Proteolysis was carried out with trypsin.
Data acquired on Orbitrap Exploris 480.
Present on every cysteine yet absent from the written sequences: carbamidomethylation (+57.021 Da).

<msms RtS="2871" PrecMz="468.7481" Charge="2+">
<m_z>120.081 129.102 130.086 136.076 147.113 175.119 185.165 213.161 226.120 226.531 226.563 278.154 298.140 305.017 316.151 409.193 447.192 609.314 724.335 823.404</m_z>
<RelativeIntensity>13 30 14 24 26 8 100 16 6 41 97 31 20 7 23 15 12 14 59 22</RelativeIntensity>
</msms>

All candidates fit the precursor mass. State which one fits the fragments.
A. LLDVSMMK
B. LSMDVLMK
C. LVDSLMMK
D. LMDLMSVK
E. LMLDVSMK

C fits best.

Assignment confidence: firm, 99%
Ion assignments:
mz,ion
129.102,y1-H2O
130.086,y1-NH3
147.113,y1
185.165,a2
213.161,b2
278.154,y2
298.140,int DSL-H2O
316.151,int DSL
409.193,y3
447.192,int DSLM
609.314,y5
724.335,y6
823.404,y7